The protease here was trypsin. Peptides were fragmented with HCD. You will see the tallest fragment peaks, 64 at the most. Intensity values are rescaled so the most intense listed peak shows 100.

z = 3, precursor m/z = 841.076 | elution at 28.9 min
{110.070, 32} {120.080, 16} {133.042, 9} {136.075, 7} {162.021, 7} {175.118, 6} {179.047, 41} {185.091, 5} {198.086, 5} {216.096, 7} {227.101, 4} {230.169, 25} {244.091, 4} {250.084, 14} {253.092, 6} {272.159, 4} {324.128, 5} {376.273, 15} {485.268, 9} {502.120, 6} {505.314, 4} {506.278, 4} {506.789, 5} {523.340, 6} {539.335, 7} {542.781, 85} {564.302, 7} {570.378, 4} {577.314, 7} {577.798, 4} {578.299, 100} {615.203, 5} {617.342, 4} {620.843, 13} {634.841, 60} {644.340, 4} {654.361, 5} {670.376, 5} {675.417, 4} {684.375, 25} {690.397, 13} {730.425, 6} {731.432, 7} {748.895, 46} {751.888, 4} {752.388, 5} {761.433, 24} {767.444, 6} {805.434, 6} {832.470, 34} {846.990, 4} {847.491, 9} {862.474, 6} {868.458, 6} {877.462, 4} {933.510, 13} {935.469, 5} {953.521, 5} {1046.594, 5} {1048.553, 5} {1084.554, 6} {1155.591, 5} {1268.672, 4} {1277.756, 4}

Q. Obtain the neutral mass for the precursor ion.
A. It is 2520.206 Da, since (m/z − 1.00728) × 3 gives that value.

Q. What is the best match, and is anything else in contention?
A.
  [TMT6plex]-FEALAAHDALVELSGAMNTTAC[Carbamidomethyl] | 99%

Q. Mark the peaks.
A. {"imm(H)": 110.070, "imm(F)": 120.080, "imm(C(cam))": 133.042, "y1": 179.047, "NT-H2O internal": 198.086, "NT internal": 216.096, "cleaved tag": 230.169, "y2": 250.084, "HD internal": 253.092, "AHD internal": 324.128, "b7^2": 485.268, "b2": 506.278, "b8^2": 542.781, "b3": 577.314, "b9^2": 578.299, "b10^2": 634.841, "b11^2": 684.375, "b4": 690.397, "b12^2": 748.895, "b5": 761.433, "b13^2": 805.434, "b6": 832.470, "b15-H2O^2": 868.458, "b15^2": 877.462, "b8": 1084.554, "b9": 1155.591, "b10": 1268.672}